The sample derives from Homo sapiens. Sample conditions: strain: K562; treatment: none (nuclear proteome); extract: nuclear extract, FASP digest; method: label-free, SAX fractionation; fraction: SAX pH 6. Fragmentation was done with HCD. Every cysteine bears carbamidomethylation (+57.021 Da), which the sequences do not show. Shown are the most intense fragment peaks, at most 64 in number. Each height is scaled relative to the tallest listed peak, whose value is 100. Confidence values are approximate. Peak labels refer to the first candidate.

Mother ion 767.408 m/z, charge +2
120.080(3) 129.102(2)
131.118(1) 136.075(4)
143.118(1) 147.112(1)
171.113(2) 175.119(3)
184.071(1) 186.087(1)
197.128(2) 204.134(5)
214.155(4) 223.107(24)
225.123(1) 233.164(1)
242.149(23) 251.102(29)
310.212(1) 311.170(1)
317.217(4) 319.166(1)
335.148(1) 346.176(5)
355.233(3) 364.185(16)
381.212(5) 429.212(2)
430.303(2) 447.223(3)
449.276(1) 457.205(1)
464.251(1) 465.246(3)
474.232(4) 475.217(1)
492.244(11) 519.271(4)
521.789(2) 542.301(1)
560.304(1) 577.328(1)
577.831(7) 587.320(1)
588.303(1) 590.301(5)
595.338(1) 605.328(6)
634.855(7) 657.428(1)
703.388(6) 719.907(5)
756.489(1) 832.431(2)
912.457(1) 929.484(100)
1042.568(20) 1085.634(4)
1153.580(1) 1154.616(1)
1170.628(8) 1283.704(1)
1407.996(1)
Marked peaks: 136.075 Y immonium, 175.119 y1, 214.155 internal LQ-CO, 223.107 a2, 242.149 internal LQ, 251.102 b2, 335.148 y2, 346.176 b3-H2O, 355.233 internal LQL, 364.185 b3, 464.251 a4, 465.246 y8^2, 474.232 b4-H2O, 475.217 b4-NH3, 492.244 b4, 519.271 y4, 521.789 y9^2, 577.328 a5, 587.320 b5-H2O, 588.303 b5-NH3, 590.301 y5, 605.328 b5, 703.388 y6, 832.431 y7, 912.457 y8-NH3, 929.484 y8, 1042.568 y9, 1170.628 y10, 1283.704 y11
Peptide: SYLQLPELAALCR - 0.99
Modified residues: only the fixed ones
Calculated mass: 1532.8021 Da
Explained intensity: 79%
Bonds covered: 10 of 12
From protein: Hypermethylated in cancer 2 protein (HIC2, Q96JB3)
Observed mass: 1532.801 Da